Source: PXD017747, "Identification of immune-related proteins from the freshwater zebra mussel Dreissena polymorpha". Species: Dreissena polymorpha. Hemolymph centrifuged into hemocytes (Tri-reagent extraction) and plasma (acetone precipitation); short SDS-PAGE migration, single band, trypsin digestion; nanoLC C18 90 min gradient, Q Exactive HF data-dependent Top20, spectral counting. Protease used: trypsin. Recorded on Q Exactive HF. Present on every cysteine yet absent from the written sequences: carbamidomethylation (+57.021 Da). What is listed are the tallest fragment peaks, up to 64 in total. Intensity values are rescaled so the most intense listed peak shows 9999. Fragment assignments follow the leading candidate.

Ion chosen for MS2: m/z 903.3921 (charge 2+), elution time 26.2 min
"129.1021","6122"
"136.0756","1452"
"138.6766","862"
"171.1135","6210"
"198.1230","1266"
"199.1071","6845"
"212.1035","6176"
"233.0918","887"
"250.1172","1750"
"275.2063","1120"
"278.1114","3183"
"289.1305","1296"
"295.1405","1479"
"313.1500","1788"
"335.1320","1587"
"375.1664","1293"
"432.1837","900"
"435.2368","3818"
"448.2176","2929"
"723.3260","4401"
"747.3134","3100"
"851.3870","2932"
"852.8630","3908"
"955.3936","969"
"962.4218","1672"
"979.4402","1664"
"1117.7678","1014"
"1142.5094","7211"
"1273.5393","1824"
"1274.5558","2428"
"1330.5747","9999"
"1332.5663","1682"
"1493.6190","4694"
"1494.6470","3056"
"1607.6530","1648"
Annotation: 275.2063 y2 +KK | 435.2368 y3 +C | 723.3260 y5 +CQ | 851.3870 y6 +Q | 979.4402 y7 +Q | 1142.5094 y8 +Y | 1273.5393 y9 +M | 1330.5747 y10 +G | 1493.6190 y11 +Y | 747.3134 y11++ | 1607.6530 y12 +N | 852.8630 y13++ +P | 199.1071 b2 +TP | 313.1500 b3 +N | 955.3936 b8 | 129.1021 y1-H2O | 962.4218 y7-NH3 | 295.1405 b3-H2O | 171.1135 a2 | 212.1035 int PN | 250.1172 int NY-CO | 278.1114 int NY | 289.1305 int CK | 335.1320 int NYG | 375.1664 int PNY | 432.1837 int PNYG | 136.0756 imm(Y)
Best match: TPNYGMYQQCQCKK (0.99)
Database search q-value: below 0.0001
Protein: Cellulase (DPMN_050895, A0A9D4HNF6)
Protein positions: 185-198
Species: Dreissena polymorpha
Order not fixed by the main ion series: C10-Q11